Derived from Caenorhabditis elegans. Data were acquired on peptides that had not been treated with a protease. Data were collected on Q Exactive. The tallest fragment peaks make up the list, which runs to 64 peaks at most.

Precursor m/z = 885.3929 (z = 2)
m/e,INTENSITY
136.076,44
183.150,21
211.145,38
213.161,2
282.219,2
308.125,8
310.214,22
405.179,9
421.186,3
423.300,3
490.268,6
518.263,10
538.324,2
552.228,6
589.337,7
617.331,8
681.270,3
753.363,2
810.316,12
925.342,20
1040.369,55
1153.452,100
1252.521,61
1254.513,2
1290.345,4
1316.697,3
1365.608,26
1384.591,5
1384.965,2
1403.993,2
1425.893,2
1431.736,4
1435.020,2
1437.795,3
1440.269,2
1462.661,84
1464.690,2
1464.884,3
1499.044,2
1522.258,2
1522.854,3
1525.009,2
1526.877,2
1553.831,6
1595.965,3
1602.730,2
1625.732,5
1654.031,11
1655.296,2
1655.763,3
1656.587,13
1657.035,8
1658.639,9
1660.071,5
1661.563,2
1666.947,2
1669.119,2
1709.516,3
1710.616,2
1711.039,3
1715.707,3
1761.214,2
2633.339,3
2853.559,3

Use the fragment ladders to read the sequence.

The precursor sits at m/z 885.3929 with charge 2+, so the neutral mass is 1768.771 Da.

y ions, from the C-terminus, starting at water plus a proton (19.018):
y(n) 421.186: +402.168 = unidentified residues
y(n) 552.228: +131.042 = M
y(n) 681.270: +129.042 = E
y(n) 810.316: +129.046 = E
y(n) 925.342: +115.026 = D
y(n) 1040.369: +115.027 = D
y(n) 1153.452: +113.083 = L/I
y(n) 1252.521: +99.069 = V
y(n) 1365.608: +113.087 = L/I
y(n) 1462.661: +97.053 = P
y(n) 1625.732: +163.071 = Y
Spacing between the final y ion and MH+: 144.05 = a gap that could be G + S

The b series is read from the N-terminus and starts from a proton (1.007):
b(n) 308.125: +307.118 = unidentified residues
b(n) 405.179: +97.054 = P
b(n) 518.263: +113.084 = L/I
b(n) 617.331: +99.068 = V

What the steps support is [gap 144.05]YPLVLDDEEM[gap 402.168]; they leave the rest open. Each L may be isoleucine.

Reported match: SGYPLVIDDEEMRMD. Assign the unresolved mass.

144.05: SG, 144.053 by calculation
402.168: RMD, 402.169 by calculation
Total: 1768.765 Da calculated, 1768.771 Da from the precursor.

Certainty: 99%
Peak identities:
- y3, 421.186
- y4, 552.228
- y5, 681.270
- y6, 810.316
- y7, 925.342
- y8, 1040.369
- y9, 1153.452
- y10, 1252.521
- y11, 1365.608
- y12, 1462.661
- y13, 1625.732
- b3, 308.125
- b4, 405.179
- b5, 518.263
- b6, 617.331
- a5, 490.268
- a6, 589.337
- internal PL-CO, 183.150
- internal PL, 211.145
- internal LV, 213.161
- internal PLV, 310.214
- internal PLVI, 423.300
- internal PLVID, 538.324
- Imm-Y, 136.076